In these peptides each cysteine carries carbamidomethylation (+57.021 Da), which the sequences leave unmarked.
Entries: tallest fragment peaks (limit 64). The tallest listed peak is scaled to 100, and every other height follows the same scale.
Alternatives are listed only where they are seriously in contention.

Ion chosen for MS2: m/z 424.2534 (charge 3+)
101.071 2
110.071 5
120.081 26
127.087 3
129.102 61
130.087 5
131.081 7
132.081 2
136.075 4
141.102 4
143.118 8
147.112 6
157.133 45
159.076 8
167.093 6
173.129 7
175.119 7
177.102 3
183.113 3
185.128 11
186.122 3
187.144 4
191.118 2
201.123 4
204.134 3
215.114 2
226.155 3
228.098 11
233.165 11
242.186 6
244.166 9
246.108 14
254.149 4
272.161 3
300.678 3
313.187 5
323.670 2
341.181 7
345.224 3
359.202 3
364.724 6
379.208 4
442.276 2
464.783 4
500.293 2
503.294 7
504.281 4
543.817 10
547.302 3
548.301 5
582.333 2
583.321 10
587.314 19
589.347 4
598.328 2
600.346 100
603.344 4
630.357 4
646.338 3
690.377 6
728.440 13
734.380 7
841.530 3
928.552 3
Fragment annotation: none made
Suggested sequence: no reliable match

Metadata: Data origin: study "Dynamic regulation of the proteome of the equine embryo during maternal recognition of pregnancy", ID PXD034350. Sample species: Equus caballus. Experimental condition: material: embryo (conceptus). The proteins were cleaved with trypsin. Fragmentation: HCD; instrument: Q Exactive HF.